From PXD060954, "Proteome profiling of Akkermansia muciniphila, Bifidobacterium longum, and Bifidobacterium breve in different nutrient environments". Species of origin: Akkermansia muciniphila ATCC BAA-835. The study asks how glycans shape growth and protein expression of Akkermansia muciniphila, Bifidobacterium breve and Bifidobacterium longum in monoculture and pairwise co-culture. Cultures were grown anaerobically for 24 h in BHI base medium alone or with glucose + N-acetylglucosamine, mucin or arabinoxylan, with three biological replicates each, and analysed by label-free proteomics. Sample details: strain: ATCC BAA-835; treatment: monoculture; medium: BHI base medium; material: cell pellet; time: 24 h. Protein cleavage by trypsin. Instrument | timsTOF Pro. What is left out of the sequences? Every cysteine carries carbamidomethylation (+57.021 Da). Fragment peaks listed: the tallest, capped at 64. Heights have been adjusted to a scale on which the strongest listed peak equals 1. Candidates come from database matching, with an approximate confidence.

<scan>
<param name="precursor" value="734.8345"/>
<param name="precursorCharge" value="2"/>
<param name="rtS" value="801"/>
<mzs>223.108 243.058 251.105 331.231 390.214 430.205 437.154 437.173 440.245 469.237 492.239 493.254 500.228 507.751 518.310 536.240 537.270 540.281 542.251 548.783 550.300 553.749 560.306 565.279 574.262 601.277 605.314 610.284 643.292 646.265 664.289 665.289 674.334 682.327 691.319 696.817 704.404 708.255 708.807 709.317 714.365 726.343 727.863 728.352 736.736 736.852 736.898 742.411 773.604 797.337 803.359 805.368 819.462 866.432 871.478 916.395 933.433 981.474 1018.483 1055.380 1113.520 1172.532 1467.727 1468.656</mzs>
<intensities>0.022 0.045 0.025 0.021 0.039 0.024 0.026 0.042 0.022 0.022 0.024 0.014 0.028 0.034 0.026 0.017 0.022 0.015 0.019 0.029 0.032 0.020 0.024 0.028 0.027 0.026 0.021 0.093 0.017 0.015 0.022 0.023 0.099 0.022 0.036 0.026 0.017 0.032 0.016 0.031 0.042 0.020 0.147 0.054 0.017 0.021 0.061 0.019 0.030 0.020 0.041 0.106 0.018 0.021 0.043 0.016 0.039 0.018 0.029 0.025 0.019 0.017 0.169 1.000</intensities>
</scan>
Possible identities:
1. SYADVQMHFTNR	99%
Modifications: none; Chemical formula: C63H93N19O20S; Mass error: -1.4 ppm; Intensity explained: 51%; Bonds covered: 9 of 11; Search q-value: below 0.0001; Protein: beta-N-acetylhexosaminidase (Amuc_0369, B2UN02); Species: Akkermansia muciniphila
Peak identities: 390.214 = y3, 537.270 = y4, 674.334 = y5, 805.368 = y6, 933.433 = y7, 574.262 = y9++, 691.319 = y11++, 251.105 = b2, 437.173 = b4, 536.240 = b5, 664.289 = b6, 916.395 = y7-NH3, 507.751 = y8-H2O++, 601.277 = y10-NH3++, 682.327 = y11-H2O++, 223.108 = a2, 1468.656 = precursor